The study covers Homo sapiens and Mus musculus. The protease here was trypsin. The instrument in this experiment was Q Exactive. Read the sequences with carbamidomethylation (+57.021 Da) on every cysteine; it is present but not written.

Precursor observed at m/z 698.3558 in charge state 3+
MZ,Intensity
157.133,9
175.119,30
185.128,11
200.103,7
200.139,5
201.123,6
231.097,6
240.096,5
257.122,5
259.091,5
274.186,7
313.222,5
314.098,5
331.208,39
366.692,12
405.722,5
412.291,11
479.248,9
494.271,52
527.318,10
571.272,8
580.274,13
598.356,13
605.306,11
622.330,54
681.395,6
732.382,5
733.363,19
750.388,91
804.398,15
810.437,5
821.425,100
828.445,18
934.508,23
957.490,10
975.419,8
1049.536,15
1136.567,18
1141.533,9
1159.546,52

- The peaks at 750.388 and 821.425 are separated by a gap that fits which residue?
  The separation is 71.037, consistent with alanine (A) at residue mass 71.037.

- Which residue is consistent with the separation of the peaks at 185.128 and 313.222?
  Measured gap 128.094 versus residue mass 128.095: a match to lysine (K).

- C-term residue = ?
  Arginine (R).

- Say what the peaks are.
  175.119 y1 +R, 274.186 y2 +V, 331.208 y3 +G, 494.271 y4 +Y, 622.330 y5 +Q, 750.388 y6 +Q, 821.425 y7 +A, 934.508 y8 +L, 1049.536 y9 +D, 1136.567 y10 +S, 185.128 b2 +LA, 313.222 b3 +K, 412.291 b4 +V, 527.318 b5 +D, 598.356 b6 +A, 828.445 b8 +TE, 957.490 b9 +E, 479.248 b9++, 1159.546 b11 +SD, 580.274 b11++, 605.306 y5-NH3, 733.363 y6-NH3, 804.398 y7-NH3, 681.395 b7-H2O, 810.437 b8-H2O, 405.722 b8-H2O++, 1141.533 b11-H2O, 571.272 b11-H2O++, 157.133 a2, 200.103 internal AQ, 200.139 internal AK, 231.097 internal TE, 257.122 internal QQ, 259.091 internal EE

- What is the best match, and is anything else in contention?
  LAKVDATEESDLAQQYGVR
Estimated probability: 99%
Alternatives: n/a

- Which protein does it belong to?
  Protein disulfide-isomerase (P4HB, P07237, Homo sapiens), residues 79 to 97 (other genes whose proteins hold it: 1).

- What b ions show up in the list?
  b2, b3, b4, b5, b6, b8, b9 and b11.

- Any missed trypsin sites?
  Uncut after K3; total 1.

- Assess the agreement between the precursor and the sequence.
  A theoretical m/z of 698.3552 puts the error at +0.9 ppm.